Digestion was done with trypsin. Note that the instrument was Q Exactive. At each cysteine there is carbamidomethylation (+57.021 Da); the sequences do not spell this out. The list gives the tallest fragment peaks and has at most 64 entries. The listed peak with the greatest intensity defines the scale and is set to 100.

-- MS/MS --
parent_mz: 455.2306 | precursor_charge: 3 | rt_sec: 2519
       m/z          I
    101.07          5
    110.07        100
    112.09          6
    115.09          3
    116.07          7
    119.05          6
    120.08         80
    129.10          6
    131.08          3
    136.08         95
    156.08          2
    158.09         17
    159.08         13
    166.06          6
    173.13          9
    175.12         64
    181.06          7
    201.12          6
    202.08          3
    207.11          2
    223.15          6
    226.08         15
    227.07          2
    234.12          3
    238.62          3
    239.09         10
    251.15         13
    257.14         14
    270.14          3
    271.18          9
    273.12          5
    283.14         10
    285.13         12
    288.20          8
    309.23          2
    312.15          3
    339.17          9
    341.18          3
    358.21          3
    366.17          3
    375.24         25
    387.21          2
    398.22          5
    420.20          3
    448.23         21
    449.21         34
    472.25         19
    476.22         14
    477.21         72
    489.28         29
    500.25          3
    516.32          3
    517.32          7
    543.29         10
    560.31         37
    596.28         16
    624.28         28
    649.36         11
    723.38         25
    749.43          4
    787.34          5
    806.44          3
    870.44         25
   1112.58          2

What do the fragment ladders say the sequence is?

Neutral precursor mass: 1362.670 Da, from m/z 455.2306 at charge 3+.

For the y series, read from the C-terminus and start from water plus a proton (19.018):
y1 175.12: +156.10 = R
y2 288.20: +113.08 = L/I
y3 375.24: +87.04 = S
y4 489.28: +114.04 = N
y5 560.31: +71.03 = A
y6 723.38: +163.07 = Y
y7 870.44: +147.06 = F
Beyond the last y ion, up to the whole peptide (MH+): 493.24 = a gap, not read here

Together the steps give [493.24 Da]FYANSLR, with each open stretch written as its mass. Each L may be isoleucine.

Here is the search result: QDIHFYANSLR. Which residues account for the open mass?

Gap 493.24 -> QDIH (493.228)
Total: 1362.668 Da calculated, 1362.670 Da from the precursor.

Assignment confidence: confident
Fragment annotation:
  101.07 a1
  110.07 imm H
  112.09 imm R-NH3
  120.08 imm F
  136.08 imm Y
  158.09 y1-NH3
  173.13 internal SL-CO
  175.12 y1
  201.12 internal SL
  202.08 internal NS
  223.15 internal IH-CO
  226.08 b2-H2O
  227.07 b2-NH3
  238.62 b4-H2O^2
  251.15 internal IH
  257.14 internal HF-CO
  271.18 y2-NH3
  273.12 internal ANS
  285.13 internal HF
  288.20 y2
  312.15 b5-H2O^2
  339.17 b3-H2O
  358.21 y3-NH3
  366.17 internal DIH
  375.24 y3
  398.22 internal IHF
  472.25 y4-NH3
  476.22 b4-H2O
  477.21 b4-NH3
  489.28 y4
  543.29 y5-NH3
  560.31 y5
  624.28 b5-NH3
  723.38 y6
  787.34 b6-NH3
  870.44 y7